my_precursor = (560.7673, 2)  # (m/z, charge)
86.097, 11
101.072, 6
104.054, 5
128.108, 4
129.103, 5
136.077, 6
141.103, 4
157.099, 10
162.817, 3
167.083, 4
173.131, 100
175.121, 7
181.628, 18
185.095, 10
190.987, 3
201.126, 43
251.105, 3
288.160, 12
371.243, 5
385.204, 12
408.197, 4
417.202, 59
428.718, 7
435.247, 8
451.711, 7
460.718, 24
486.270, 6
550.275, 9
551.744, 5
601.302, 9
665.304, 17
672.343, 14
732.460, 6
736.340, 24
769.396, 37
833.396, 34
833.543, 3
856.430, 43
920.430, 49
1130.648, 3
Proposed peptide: TVSPADDIM[Oxidation]R (0.99)
PTMs: oxidation on M9
Error: -2.7 ppm
Bonds covered: 7 of 9
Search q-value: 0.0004
Observed mass: 1119.520 Da
Stretches of unproven order: T1-V2, I8-M9
Identified fragments: a(2)+ at 173.13 | y(7)++ at 417.20 | y(8)+ at 920.43 | b(2)+ at 201.13 | y(8)-CH4SO+ at 856.43 | y(7)-CH4SO+ at 769.40 | y(7)+ at 833.40 | y(6)+ at 736.34 | y(8)++ at 460.72 | y(5)+ at 665.30 | y(6)-CH4SO+ at 672.34 | y(7)-CH4SO++ at 385.20 | b(3)+ at 288.16 | immonium L/I at 86.10 | SP-CO internal at 157.10 | SP internal at 185.10 | y(4)+ at 550.28 | y(5)-CH4SO+ at 601.30 | y(3)+ at 435.25 | y(8)-H2O++ at 451.71 | y(8)-CH4SO++ at 428.72 | y(1)+ at 175.12 | immonium M at 104.05 | y(3)-CH4SO+ at 371.24 | SP-H2O internal at 167.08 | y(7)-H2O++ at 408.20

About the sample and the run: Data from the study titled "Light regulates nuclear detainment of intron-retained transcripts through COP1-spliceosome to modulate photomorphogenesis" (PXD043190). This sample is of Arabidopsis thaliana origin. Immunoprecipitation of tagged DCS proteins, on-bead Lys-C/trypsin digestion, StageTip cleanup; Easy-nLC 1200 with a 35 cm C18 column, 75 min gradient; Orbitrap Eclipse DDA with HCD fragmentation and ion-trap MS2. Sample conditions: genotype: DCS2 overexpression (YFP tag); treatment: immunoprecipitation bait DCS2 (YFP tag). Protease: trypsin. Fragment ions were generated by HCD.